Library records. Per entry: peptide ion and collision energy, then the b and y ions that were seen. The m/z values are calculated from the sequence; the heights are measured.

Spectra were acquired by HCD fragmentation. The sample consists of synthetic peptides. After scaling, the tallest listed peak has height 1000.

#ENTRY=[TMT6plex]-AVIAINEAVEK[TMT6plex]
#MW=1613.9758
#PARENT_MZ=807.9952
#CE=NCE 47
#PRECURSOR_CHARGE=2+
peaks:
301.207	1000 (b1);
376.276	190 (y1);
400.276	840 (b2);
505.318	120 (y2);
513.360	450 (b3);
584.397	370 (b4);
604.387	40 (y3);
675.424	40 (y4);
697.481	70 (b5);
804.466	20 (y5);
811.524	40 (b6);
918.509	20 (y6);
940.567	20 (b7)
//

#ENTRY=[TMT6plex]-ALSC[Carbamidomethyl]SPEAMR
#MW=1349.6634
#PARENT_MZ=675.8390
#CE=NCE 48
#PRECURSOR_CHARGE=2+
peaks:
175.119	1000 (y1);
301.207	610 (b1);
306.159	80 (y2);
377.197	320 (y3);
414.291	180 (b2);
501.323	250 (b3);
603.292	140 (y5);
661.354	240 (b4);
690.324	50 (y6);
748.386	240 (b5);
850.355	30 (y7);
937.387	50 (y8);
974.481	60 (b7);
1050.471	30 (y9)
//

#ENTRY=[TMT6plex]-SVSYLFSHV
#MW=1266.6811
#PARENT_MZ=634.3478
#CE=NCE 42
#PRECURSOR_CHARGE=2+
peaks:
255.145	460 (y2);
317.202	160 (b1);
342.177	160 (y3);
416.271	190 (b2);
503.303	580 (b3);
666.366	1000 (b4);
779.450	750 (b5);
926.518	200 (b6);
1013.551	80 (b7)
//

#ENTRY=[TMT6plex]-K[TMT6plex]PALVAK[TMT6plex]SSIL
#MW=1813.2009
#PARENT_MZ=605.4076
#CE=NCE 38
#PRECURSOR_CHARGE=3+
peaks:
132.102	39 (y1);
245.186	78 (y2);
294.218	1000 (b1^2);
342.744	78 (b2^2);
378.263	549 (b3^2);
434.805	922 (b4^2);
484.339	706 (b5^2);
519.857	294 (b6^2);
587.428	549 (b1);
614.397	59 (y10^2);
698.486	177 (b7^2);
742.002	78 (b8^2);
755.518	98 (b3);
776.508	235 (y5);
785.518	177 (b9^2);
847.545	510 (y6);
868.602	98 (b4);
946.613	294 (y7);
967.670	98 (b5);
1059.698	137 (y8);
1130.735	59 (y9);
1227.787	412 (y10)
//

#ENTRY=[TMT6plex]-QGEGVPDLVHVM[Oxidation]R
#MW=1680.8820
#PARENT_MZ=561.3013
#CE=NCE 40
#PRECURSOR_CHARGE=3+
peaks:
175.119	110 (y1);
279.644	100 (y4^2);
322.154	30 (y2);
329.179	20 (y5^2);
358.229	210 (b1);
385.721	10 (y6^2);
415.250	140 (b2);
421.223	70 (y3);
491.761	20 (y8^2);
544.293	370 (b3);
558.282	120 (y4);
601.314	1000 (b4);
657.350	40 (y5);
700.383	320 (b5);
770.434	20 (y6);
885.461	20 (y7);
912.462	210 (b7);
982.514	20 (y8);
1025.547	30 (b8);
1124.615	20 (b9)
//

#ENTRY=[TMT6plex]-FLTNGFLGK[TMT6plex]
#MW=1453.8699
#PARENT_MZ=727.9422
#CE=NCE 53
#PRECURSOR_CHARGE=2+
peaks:
376.276	130 (y1);
377.239	1000 (b1);
433.297	300 (y2);
490.323	310 (b2);
546.381	120 (y3);
591.370	140 (b3);
705.413	130 (b4);
762.435	130 (b5)
//

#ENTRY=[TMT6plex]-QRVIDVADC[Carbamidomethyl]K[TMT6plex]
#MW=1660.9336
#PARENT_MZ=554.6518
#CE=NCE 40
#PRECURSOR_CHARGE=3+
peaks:
257.669	220 (b2^2);
307.203	70 (b3^2);
358.229	60 (b1);
363.745	80 (b4^2);
376.276	500 (y1);
421.258	1000 (b5^2);
470.793	70 (b6^2);
506.311	80 (b7^2);
514.330	40 (b2);
536.306	500 (y2);
563.825	240 (b8^2);
613.398	20 (b3);
651.333	250 (y3);
652.863	90 (y9^2);
722.370	250 (y4);
726.482	20 (b4);
821.439	190 (y5);
841.509	220 (b5);
936.466	80 (y6);
940.578	40 (b6);
1049.550	20 (y7);
1126.642	110 (b8)
//

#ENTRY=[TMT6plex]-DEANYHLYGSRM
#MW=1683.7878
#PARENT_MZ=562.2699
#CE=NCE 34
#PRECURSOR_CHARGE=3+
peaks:
150.058	20 (y1);
306.159	10 (y2);
345.197	110 (b1);
393.191	20 (y3);
432.213	130 (y7^2);
450.213	210 (y4);
474.240	210 (b2);
480.225	310 (b6^2);
513.745	20 (y8^2);
536.767	70 (b7^2);
545.277	250 (b3);
606.285	10 (y10^2);
613.276	780 (y5);
618.298	20 (b8^2);
646.809	10 (b9^2);
659.320	1000 (b4);
726.360	670 (y6);
822.383	680 (b5);
863.419	130 (y7);
959.442	20 (b6);
1026.483	20 (y8);
1140.526	10 (y9)
//

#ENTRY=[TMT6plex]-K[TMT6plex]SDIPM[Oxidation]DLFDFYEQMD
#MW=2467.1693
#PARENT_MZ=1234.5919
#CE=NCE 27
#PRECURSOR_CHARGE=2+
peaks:
134.045	50 (y1);
265.085	50 (y2);
393.144	180 (y3);
522.186	70 (y4);
587.428	160 (b1);
685.250	80 (y5);
687.889	170 (b8^2);
761.423	210 (b9^2);
789.487	790 (b3);
818.936	890 (b10^2);
832.318	120 (y6);
892.471	650 (b11^2);
902.571	900 (b4);
974.002	590 (b12^2);
1038.524	730 (b13^2);
1102.553	1000 (b14^2);
1168.073	540 (b15^2);
1207.498	90 (y9);
1261.686	310 (b7);
1374.770	70 (b8);
1521.839	80 (b9);
1566.613	130 (y12)
//

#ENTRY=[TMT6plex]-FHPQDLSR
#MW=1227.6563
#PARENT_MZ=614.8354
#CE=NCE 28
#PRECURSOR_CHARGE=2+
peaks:
175.119	410 (y1);
262.151	70 (y2);
370.208	90 (b4^2);
375.235	980 (y3);
377.239	730 (b1);
426.720	80 (y7^2);
427.722	500 (b5^2);
484.264	100 (b6^2);
490.262	80 (y4);
514.298	920 (b2);
527.780	40 (b7^2);
611.350	20 (b3);
618.321	50 (y5);
715.373	1000 (y6);
739.409	60 (b4);
852.432	480 (y7);
854.436	560 (b5);
967.520	60 (b6)
//

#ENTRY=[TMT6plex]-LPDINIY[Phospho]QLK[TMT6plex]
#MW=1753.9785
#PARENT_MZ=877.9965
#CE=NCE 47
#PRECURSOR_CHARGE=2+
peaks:
343.254	1000 (b1);
376.276	630 (y1);
440.307	20 (b2);
489.360	220 (y2);
555.334	510 (b3);
617.418	90 (y3);
668.418	60 (b4);
782.461	150 (b5);
860.448	40 (y4);
895.545	30 (b6);
973.532	20 (y5)
//

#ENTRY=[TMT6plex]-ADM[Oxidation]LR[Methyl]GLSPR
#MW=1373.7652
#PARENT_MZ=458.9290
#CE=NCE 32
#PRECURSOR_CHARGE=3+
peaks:
175.119	430 (y1);
272.172	70 (y2);
301.207	60 (b1);
350.217	30 (y6^2);
359.204	180 (y3);
406.759	200 (y7^2);
416.234	1000 (b2);
472.288	180 (y4);
480.276	350 (y8^2);
508.792	60 (b7^2);
529.309	870 (y5);
537.790	70 (y9^2);
552.308	440 (b8^2);
563.270	250 (b3);
600.834	150 (b9^2);
676.354	110 (b4)
//

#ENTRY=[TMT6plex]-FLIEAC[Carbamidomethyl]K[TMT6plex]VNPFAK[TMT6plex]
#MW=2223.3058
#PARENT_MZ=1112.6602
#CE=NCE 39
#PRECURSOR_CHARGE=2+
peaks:
376.276	500 (y1);
377.239	1000 (b1);
447.313	300 (y2);
490.323	1000 (b2);
594.381	80 (y3);
603.407	440 (b3);
660.891	100 (b7^2);
691.434	690 (y4);
710.425	50 (b8^2);
732.449	510 (b4);
746.939	20 (y9^2);
767.447	150 (b9^2);
803.486	310 (b5);
805.477	240 (y5);
904.545	120 (y6);
963.517	190 (b6);
1320.775	220 (b7);
1419.843	80 (b8);
1421.834	40 (y8);
1533.886	160 (b9);
1621.914	40 (y10)
//